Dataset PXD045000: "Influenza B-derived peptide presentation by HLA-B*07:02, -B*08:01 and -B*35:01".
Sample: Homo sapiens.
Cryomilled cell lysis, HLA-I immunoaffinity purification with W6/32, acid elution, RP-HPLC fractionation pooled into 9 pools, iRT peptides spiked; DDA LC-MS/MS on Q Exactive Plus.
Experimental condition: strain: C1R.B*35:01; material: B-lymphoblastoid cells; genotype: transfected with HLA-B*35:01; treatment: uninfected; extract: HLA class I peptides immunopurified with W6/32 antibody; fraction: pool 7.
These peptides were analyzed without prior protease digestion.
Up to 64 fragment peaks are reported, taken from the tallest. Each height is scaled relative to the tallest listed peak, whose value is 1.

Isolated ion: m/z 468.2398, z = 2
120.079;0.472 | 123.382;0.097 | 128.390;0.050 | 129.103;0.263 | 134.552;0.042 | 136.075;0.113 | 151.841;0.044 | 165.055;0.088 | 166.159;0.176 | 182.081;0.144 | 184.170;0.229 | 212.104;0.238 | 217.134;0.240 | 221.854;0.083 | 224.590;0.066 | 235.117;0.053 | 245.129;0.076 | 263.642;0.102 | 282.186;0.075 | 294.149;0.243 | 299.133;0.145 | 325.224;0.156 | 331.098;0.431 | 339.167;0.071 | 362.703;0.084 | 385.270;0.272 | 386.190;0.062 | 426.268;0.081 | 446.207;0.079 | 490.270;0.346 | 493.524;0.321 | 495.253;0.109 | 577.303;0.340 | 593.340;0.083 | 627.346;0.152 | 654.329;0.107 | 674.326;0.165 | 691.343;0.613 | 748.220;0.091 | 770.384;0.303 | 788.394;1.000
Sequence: FPNSPVKM(+15.99)
How sure: 0.99
Next best: none
Molecular formula: C42H66N10O12S; Calculated monoisotopic mass: 934.4582 Da; Share of listed intensity explained: 59%; Bonds covered: 5 of 7; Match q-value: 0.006; Neutral mass: 934.465 Da; Order not shown by the fragments: P5-V6, K7-M8
Annotation: 788.394 y7; 691.343 y6; 120.079 F immonium; 490.270 y4; 577.303 y5; 770.384 y7-H2O; 294.149 y2; 217.134 a2; 212.104 int PN; 325.224 int PVK; 627.346 y6-CH4SO; 299.133 int PNS; 495.253 int PNSPV; 426.268 y4-CH4SO; 446.207 b4; 245.129 b2; 386.190 y7-NH3++